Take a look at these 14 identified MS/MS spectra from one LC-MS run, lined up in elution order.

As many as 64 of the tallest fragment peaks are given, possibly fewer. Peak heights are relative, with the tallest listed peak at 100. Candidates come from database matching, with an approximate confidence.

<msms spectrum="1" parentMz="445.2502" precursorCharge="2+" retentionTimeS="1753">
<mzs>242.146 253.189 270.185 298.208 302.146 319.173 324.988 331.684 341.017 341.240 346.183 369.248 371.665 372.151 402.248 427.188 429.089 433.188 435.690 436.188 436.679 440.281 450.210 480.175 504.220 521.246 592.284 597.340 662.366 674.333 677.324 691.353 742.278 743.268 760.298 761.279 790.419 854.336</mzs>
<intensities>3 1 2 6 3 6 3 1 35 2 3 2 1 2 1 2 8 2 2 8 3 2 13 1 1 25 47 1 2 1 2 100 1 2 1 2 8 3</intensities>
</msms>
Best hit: VVVAAMGSR - 99%
Modifications: none | Theoretical neutral mass: 888.4851 Da | Bonds covered: 6 of 8
Annotated peaks: internal VAA at 242.15, b3 at 298.21, y3-NH3 at 302.15, y3 at 319.17, y7²⁺ at 346.18, b4 at 369.25, y4-NH3 at 433.19, b5 at 440.28, y4 at 450.21, y5-NH3 at 504.22, y5 at 521.25, y6 at 592.28, y7-NH3 at 674.33, y7 at 691.35, y8 at 790.42

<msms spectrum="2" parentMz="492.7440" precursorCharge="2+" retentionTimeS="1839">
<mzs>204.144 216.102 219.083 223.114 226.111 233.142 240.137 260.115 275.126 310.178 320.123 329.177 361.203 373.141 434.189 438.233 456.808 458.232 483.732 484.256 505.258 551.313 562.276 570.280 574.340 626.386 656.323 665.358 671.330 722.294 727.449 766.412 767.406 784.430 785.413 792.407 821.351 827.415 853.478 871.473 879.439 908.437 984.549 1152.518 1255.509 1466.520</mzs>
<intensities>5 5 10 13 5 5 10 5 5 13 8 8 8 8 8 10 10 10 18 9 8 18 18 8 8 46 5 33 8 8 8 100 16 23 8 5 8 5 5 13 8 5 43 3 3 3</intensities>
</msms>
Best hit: SMTNIQYK - 99%
Modifications: none | Theoretical neutral mass: 983.4746 Da | Bonds covered: 5 of 7
Annotated peaks: b2 at 219.08, y2 at 310.18, b3 at 320.12, y3 at 438.23, p-H2O²⁺ at 483.73, y4 at 551.31, y5 at 665.36, y6 at 766.41, b7-NH3 at 821.35, y7-H2O at 879.44

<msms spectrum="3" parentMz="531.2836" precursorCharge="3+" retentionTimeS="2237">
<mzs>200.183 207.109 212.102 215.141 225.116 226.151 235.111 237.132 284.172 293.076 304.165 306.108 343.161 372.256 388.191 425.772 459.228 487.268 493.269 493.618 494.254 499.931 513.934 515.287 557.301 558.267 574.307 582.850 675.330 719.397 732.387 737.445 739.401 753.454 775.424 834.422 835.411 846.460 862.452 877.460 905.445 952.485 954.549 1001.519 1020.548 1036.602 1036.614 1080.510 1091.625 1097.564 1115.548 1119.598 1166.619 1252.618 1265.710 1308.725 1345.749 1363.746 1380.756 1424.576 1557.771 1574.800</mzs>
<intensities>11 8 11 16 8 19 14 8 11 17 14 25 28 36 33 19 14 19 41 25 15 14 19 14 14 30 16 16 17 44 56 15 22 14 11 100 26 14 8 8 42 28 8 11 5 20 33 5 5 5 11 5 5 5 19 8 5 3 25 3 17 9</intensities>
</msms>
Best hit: NPDTQWITRPVHK - 90%
Modifications: none | Theoretical neutral mass: 1590.8267 Da | Bonds covered: 7 of 12
Annotated peaks: b2 at 212.10, y2 at 284.17, y7²⁺ at 425.77, y12³⁺ at 493.27, y6 at 737.45, y12²⁺ at 739.40, y8 at 1036.60, y10 at 1265.71, y11 at 1380.76

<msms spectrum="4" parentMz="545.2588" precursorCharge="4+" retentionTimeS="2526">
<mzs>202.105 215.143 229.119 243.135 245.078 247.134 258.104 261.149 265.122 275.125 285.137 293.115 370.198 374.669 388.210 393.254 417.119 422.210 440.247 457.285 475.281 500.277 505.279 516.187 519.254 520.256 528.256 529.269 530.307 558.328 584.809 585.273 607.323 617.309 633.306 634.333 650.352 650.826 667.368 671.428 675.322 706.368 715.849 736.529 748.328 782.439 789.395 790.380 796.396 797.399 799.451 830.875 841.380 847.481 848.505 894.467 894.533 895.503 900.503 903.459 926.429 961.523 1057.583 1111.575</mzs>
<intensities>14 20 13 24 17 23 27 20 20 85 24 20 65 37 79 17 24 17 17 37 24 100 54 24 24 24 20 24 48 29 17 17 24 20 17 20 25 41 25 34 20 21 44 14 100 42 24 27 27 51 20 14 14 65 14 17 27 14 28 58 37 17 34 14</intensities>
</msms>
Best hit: HHIMNDMNQYNLHHFVK - 90%
Modifications: none | Theoretical neutral mass: 2177.0047 Da | Bonds covered: 7 of 16
Annotated peaks: a2 at 247.13, b2 at 275.13, b3-H2O at 370.20, b6²⁺ at 374.67, b3 at 388.21, y3 at 393.25, b4 at 519.25, internal YNLH at 528.26, y4 at 530.31, y9-NH3²⁺ at 584.81, y5-NH3 at 650.35, y5 at 667.37, y11²⁺ at 715.85, b6 at 748.33

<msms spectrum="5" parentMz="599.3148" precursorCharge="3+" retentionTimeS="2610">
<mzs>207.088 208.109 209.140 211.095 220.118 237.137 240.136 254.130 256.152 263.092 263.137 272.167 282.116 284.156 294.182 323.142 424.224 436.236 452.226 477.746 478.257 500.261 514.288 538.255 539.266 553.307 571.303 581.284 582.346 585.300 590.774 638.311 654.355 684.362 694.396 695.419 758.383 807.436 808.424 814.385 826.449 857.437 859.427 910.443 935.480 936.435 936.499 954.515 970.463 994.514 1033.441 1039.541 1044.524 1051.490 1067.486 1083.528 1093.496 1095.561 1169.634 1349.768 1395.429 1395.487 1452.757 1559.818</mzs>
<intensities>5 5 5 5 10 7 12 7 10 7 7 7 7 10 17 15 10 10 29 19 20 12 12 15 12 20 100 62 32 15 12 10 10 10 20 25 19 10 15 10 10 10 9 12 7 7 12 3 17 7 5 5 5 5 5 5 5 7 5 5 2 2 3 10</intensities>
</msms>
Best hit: VHFKDPWKPM[+15.9949]EIPR - 90%
Modifications: oxidation on M10 | Theoretical neutral mass: 1794.9239 Da | Bonds covered: 5 of 13
Annotated peaks: a2 at 209.14, b2 at 237.14, y2 at 272.17, y9-CH4SO²⁺ at 553.31, y9²⁺ at 585.30, y6 at 758.38, b7 at 910.44, y9 at 1169.63, y12 at 1559.82

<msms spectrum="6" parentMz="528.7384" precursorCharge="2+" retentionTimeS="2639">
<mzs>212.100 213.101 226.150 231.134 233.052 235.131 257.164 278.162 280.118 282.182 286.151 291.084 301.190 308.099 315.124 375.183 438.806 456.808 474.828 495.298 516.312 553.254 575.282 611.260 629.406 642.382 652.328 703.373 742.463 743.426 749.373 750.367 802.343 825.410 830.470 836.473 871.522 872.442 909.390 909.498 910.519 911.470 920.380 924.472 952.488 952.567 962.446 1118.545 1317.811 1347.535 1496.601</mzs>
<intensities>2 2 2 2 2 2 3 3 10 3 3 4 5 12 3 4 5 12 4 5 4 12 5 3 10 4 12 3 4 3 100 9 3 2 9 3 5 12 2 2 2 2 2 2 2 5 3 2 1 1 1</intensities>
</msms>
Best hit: FC[+57.0215]PVMGSMK - 95%
Modifications: carbamidomethylation on C2 | Theoretical neutral mass: 1055.4602 Da | Bonds covered: 4 of 8
Annotated peaks: a2 at 280.12, y7²⁺ at 375.18, y5 at 553.25, y6 at 652.33, y7 at 749.37, y8 at 909.39

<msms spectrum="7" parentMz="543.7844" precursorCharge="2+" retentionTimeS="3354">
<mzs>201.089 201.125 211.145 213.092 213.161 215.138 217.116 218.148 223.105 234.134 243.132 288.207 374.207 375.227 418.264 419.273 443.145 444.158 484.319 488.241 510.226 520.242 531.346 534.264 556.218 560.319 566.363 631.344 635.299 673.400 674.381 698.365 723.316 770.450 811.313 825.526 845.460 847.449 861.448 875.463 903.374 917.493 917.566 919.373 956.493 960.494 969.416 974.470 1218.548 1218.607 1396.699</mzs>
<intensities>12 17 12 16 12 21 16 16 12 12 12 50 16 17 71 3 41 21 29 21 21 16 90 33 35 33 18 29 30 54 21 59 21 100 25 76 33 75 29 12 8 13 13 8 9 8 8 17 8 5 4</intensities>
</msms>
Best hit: [-17.0265]-QTDDIISIAK - 90%
Modifications: cyclisation to pyroglutamate on the N-terminus | Theoretical neutral mass: 1085.5605 Da | Bonds covered: 4 of 9
Annotated peaks: y2-NH3 at 201.13, y2 at 218.15, y4 at 418.26, b4 at 443.15, y5 at 531.35, b5 at 556.22

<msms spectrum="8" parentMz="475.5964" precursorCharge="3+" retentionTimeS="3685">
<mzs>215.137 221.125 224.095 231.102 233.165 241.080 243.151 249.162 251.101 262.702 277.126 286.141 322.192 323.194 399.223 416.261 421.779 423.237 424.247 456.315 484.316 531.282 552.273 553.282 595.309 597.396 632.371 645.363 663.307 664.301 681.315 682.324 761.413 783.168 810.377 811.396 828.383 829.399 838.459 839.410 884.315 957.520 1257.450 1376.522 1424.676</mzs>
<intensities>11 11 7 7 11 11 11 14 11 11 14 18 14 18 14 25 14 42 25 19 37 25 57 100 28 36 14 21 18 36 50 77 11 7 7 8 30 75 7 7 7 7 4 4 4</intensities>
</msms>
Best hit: LKELIFEETFR - 99%
Modifications: none | Theoretical neutral mass: 1423.7711 Da | Bonds covered: 6 of 10
Annotated peaks: y2 at 322.19, y3 at 423.24, a4 at 456.32, b4 at 484.32, y4 at 552.27, b5 at 597.40, y5-H2O at 663.31, y5-NH3 at 664.30, y5 at 681.32, y6-H2O at 810.38, y6 at 828.38

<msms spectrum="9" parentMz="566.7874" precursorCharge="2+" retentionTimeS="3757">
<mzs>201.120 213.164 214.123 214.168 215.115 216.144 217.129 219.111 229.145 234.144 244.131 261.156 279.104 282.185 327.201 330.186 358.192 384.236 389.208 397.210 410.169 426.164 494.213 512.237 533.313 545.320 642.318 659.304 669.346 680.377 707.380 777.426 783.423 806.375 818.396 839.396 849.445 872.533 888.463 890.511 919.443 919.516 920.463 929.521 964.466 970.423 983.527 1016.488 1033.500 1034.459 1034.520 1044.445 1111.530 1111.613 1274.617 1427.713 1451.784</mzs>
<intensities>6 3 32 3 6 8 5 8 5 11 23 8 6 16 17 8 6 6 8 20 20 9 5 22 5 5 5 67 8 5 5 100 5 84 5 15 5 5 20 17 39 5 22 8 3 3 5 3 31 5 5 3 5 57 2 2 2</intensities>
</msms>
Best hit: VNIFFDYSK - 99%
Modifications: none | Theoretical neutral mass: 1131.5601 Da | Bonds covered: 7 of 8
Annotated peaks: y2 at 234.14, b3 at 327.20, y3 at 397.21, internal FFD at 410.17, internal FDY at 426.16, y4 at 512.24, y5 at 659.30, y6 at 806.38, y7 at 919.44, y8-NH3 at 1016.49, y8 at 1033.50

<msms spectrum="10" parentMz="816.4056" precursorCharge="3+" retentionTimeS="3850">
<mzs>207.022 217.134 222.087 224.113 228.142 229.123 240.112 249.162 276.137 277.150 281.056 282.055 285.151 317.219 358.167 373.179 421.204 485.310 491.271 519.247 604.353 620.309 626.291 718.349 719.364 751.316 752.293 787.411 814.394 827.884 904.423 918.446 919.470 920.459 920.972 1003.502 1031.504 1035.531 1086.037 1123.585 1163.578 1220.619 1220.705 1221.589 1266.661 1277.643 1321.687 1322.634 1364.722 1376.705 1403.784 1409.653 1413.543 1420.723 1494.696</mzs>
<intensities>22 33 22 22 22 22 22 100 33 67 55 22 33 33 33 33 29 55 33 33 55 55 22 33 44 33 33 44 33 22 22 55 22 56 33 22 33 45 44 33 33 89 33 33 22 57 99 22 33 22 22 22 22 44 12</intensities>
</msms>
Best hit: YLMEAPANHVTPSVFADTITNR - 90%
Modifications: none | Theoretical neutral mass: 2446.1951 Da | Bonds covered: 8 of 21
Annotated peaks: a2 at 249.16, b2 at 277.15, y3-NH3 at 373.18, y5 at 604.35, internal PANHVT at 620.31, y6 at 719.36, y8-H2O at 919.47, y17²⁺ at 920.46, y20²⁺ at 1086.04, y10 at 1123.59, y11 at 1220.62, y12 at 1321.69, y13 at 1420.72

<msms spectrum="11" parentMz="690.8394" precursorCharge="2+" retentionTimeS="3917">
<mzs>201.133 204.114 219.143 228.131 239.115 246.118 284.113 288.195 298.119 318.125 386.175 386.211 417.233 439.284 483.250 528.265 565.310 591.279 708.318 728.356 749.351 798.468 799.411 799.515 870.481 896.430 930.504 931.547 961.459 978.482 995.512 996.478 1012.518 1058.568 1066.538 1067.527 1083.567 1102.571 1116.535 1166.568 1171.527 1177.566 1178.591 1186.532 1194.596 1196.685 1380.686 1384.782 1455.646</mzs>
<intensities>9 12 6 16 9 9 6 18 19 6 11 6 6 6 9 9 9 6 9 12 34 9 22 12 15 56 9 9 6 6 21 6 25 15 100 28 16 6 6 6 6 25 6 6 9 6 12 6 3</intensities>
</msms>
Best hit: WQAVFSQMDLR - 99%
Modifications: none | Theoretical neutral mass: 1379.6656 Da | Bonds covered: 5 of 10
Annotated peaks: b2-NH3 at 298.12, b3 at 386.18, y3-NH3 at 386.21, y6 at 749.35, y7 at 896.43, y8-NH3 at 978.48, y8 at 995.51, y9 at 1066.54, y10-NH3 at 1177.57, y10 at 1194.60

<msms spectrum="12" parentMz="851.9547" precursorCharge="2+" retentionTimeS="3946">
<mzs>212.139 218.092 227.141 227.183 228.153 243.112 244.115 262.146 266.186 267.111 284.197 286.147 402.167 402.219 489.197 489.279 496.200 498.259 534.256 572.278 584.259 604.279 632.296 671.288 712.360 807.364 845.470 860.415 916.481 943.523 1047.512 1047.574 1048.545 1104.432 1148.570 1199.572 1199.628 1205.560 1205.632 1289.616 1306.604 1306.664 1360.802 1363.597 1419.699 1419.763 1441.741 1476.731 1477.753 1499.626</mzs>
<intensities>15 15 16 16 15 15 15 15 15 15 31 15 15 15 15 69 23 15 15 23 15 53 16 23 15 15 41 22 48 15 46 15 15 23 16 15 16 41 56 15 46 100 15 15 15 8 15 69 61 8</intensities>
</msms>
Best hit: LIGLTGTMAQIDQVSR - 90%
Modifications: none | Theoretical neutral mass: 1701.9084 Da | Bonds covered: 8 of 15
Annotated peaks: y2 at 262.15, b3-H2O at 266.19, b3 at 284.20, y4 at 489.28, y8 at 916.48, y9 at 1047.51, y10 at 1148.57, y12-NH3 at 1289.62, y12 at 1306.66, y13 at 1419.70, y14 at 1476.73

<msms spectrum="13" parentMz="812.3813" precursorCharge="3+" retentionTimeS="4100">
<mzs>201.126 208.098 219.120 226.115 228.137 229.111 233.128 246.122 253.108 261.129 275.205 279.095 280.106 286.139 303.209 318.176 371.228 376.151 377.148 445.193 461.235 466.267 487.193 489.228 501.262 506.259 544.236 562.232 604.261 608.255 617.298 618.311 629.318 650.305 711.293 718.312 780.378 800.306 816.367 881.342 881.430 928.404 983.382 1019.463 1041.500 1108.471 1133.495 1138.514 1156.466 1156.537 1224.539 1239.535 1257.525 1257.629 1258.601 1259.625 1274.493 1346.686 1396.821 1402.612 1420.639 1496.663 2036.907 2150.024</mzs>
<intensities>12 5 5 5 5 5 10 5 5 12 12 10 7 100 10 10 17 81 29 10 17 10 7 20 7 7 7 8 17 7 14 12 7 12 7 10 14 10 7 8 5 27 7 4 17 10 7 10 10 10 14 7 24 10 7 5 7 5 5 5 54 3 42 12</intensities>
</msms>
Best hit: AVDLPYDIQYTDIDYMEDKK - 90%
Modifications: none | Theoretical neutral mass: 2434.1250 Da | Bonds covered: 8 of 19
Annotated peaks: y2 at 275.21, b3 at 286.14, internal PYD at 376.15, internal TDID at 445.19, y4-H2O at 501.26, internal IQYT at 506.26, y5 at 650.31, y7 at 928.40, y8 at 1041.50, y9-H2O at 1138.51, y9 at 1156.54, y10-H2O at 1239.54, y11-H2O at 1402.61, y11 at 1420.64, y16 at 2036.91, y17 at 2150.02

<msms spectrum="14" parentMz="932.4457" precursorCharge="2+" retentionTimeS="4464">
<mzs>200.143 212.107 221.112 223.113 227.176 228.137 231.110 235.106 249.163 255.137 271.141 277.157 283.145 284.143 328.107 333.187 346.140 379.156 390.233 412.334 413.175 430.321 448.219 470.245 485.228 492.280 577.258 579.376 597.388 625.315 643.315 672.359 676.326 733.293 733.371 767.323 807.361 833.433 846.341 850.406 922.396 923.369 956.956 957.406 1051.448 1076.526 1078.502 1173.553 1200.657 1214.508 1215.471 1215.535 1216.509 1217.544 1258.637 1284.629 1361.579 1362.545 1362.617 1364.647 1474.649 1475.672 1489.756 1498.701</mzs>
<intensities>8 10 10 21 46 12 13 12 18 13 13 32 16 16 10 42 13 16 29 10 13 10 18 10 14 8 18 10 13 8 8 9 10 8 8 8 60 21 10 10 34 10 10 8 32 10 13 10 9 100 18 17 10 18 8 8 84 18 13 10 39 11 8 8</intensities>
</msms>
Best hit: ILYLFYEDMVEDTGR - 99%
Modifications: none | Theoretical neutral mass: 1862.8761 Da | Bonds covered: 11 of 14
Annotated peaks: b2 at 227.18, internal LY at 277.16, y3 at 333.19, b3 at 390.23, y4 at 448.22, y5 at 577.26, y6 at 676.33, y7 at 807.36, y8 at 922.40, y9 at 1051.45, y10 at 1214.51, y11 at 1361.58, y12 at 1474.65

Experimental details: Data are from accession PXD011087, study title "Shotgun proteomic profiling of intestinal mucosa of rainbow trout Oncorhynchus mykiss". Taxon: Oncorhynchus mykiss. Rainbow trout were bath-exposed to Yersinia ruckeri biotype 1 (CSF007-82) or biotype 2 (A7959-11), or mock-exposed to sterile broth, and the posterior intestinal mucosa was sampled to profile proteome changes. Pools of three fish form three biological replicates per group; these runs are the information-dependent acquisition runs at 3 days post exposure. Posterior intestinal mucosa scraped, pooled from 3 fish, lysed in urea/thiourea/CHAPS buffer, FASP digestion with trypsin/Lys-C, iRT peptides spiked; microflow C18 LC on TripleTOF 5600+, information-dependent acquisition (Top-40) for library, SWATH for quantification. Sample conditions: material: posterior intestinal mucosa; treatment: Yersinia ruckeri biotype 2 (A7959-11) bath exposure; time: 3 days post exposure; extract: FASP tryptic digest. Digested with trypsin. The instrument was TripleTOF 5600.